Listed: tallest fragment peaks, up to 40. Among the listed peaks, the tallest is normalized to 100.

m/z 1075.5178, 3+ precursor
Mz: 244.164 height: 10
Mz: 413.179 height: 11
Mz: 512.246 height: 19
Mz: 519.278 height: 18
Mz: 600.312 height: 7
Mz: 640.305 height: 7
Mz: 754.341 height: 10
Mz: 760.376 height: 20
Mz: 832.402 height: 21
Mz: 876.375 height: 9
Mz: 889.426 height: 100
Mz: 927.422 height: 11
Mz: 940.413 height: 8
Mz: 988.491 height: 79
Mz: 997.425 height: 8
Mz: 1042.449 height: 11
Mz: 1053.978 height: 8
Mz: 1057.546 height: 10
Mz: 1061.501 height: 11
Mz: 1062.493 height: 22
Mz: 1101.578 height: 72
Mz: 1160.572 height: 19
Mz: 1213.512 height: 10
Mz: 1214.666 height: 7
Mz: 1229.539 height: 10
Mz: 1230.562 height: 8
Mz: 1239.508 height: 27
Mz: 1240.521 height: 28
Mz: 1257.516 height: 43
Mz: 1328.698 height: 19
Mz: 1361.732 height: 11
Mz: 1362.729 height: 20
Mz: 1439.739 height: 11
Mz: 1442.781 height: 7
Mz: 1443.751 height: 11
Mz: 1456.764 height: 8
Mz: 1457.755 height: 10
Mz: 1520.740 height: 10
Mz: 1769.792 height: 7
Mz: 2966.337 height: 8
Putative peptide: QIRDSPDDDNTPSNNVQNIIVGPTDSSTPK
Assignment confidence: 90%
Chemical formula: C132H214N40O54; Explained intensity: 79%; Bond coverage: 13 of 29; Precursor neutral mass: 3223.532 Da
Fragment assignments:
y2: 244.16
int. PSNN: 413.18
int. PSNNV: 512.25
y5: 519.28
b5: 600.31
int. PSNNVQ: 640.31
y8: 832.40
b16-NH3++: 876.38
y9: 889.43
b8: 927.42
b17-NH3++: 940.41
y10: 988.49
b18-NH3++: 997.43
b9: 1042.45
b19-NH3++: 1053.98
b19++: 1062.49
y11: 1101.58
y12: 1214.67
a11: 1229.54
b11-H2O: 1239.51
b11-NH3: 1240.52
b11: 1257.52
y13: 1328.70
y14-NH3: 1439.74
y14: 1456.76
y14 M+1: 1457.76
y28-NH3: 2966.34

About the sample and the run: Sample source (organism): Mytilus edulis. The sample: material: digestive gland mitochondria; extract: phosphoprotein enrichment; treatment: hypoxia-reoxygenation (10 min anoxia, 15 min reoxygenation). Protein cleavage by trypsin. Instrument | Q Exactive.